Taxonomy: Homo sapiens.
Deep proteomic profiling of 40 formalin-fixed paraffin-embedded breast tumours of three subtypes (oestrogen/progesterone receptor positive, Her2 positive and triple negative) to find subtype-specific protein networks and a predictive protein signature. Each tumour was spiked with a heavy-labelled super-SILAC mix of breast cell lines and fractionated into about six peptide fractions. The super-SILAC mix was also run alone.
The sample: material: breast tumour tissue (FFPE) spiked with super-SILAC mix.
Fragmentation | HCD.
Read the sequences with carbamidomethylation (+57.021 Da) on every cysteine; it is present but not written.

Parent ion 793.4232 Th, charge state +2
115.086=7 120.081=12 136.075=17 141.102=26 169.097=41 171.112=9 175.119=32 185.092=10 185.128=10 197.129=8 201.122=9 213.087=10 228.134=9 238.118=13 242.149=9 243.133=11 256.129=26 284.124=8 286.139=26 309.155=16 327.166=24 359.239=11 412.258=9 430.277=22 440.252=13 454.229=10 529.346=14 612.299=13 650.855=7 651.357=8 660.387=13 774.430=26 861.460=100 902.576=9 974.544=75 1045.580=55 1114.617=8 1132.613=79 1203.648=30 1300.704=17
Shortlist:
- LGDPASALSNMVAALR (near certain)
Calculated monoisotopic mass: 1584.8294 Da; Precursor error: +1.6 ppm; Intensity explained: 88%; Bonds covered: 13 of 15
Fragment assignments: 175.12 [y1+], 359.24 [y3+], 430.28 [y4+], 529.35 [y5+], 660.39 [y6+], 774.43 [y7+], 861.46 [y8+], 974.54 [y9+], 1045.58 [y10+], 1132.61 [y11+], 1203.65 [y12+], 1300.70 [y13+], 650.86 [y13++], 171.11 [b2+], 286.14 [b3+], 454.23 [b5+], 612.30 [b7+], 141.10 [internal PA-CO], 169.10 [internal PA], 185.09 [internal DP-CO], 185.13 [internal AL], 201.12 [internal LS], 213.09 [internal DP], 238.12 [internal PAS-H2O], 242.15 [internal VAA], 256.13 [internal PAS], 284.12 [internal DPA], 327.17 [internal PASA], 440.25 [internal PASAL], 651.36 [y13++ isotope]